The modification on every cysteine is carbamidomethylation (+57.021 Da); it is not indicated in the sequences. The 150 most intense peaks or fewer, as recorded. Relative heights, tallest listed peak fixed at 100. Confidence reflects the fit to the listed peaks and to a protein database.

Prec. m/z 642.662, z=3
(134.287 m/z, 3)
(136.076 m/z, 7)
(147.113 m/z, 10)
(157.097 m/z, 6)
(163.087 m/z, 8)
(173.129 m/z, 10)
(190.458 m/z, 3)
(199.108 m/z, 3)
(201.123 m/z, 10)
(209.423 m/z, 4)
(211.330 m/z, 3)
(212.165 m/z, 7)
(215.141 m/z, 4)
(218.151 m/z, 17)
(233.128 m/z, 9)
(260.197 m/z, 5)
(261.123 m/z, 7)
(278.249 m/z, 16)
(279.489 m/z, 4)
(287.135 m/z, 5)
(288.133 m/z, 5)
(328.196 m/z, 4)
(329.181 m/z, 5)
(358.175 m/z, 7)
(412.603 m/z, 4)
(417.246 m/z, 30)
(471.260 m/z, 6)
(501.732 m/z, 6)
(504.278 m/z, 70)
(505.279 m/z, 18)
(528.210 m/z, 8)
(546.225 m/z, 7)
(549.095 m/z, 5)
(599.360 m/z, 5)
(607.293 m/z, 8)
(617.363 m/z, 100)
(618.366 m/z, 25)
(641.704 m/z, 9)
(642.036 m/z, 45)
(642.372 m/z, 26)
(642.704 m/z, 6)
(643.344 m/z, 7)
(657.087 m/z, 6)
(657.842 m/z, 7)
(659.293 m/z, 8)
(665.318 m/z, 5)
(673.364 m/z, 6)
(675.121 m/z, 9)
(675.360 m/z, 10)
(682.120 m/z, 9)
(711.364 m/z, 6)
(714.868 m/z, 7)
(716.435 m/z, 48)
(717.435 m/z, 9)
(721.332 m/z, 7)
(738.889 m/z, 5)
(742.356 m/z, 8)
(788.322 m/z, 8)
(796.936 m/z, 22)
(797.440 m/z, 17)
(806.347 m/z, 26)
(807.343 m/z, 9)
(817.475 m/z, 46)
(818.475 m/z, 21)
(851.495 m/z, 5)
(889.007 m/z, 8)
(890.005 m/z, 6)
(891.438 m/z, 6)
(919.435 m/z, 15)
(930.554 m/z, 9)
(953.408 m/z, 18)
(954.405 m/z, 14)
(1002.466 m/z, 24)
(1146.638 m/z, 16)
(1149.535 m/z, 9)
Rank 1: [Carbamyl]-FPYPTMSEITVLSAQAK
Match probability: 0.99
Modified residues: carbamylation on the N-terminus
Formula: C87H136N20O27S
Matched intensity: 52%
Protein: Zinc fingers and homeoboxes protein 1 (ZHX1, Q9UKY1)
Position in protein: 306-322
Taxon: Homo sapiens
Measured neutral mass: 1924.964 Da
Stretches of unproven order: F1-P2, Y3-M6, S7-E8, A14-Q15
Ion assignments: {"136.076": "imm(Y)", "147.113": "y1", "163.087": "a1", "199.108": "int PT", "201.123": "y2-NH3", "215.141": "int IT", "218.151": "y2", "233.128": "int PY-CO", "261.123": "int PY", "287.135": "int SAQ", "288.133": "b2", "328.196": "y3-H2O", "329.181": "y3-NH3", "358.175": "int PYP", "417.246": "y4", "504.278": "y5", "505.279": "y5 13C", "546.225": "int PTMSE", "599.360": "y6-H2O", "617.363": "y6", "618.366": "y6 13C", "716.435": "y7", "717.435": "y7 13C", "817.475": "y8", "818.475": "y8 13C", "930.554": "y9", "1146.638": "y11"}

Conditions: The material is from Homo sapiens. Sample conditions: strain: U2OS; treatment: hydroxyurea; time: 24 h; extract: His10-SUMO-2 conjugate purification (denaturing). Cleaved with trypsin. Ions fragmented via HCD.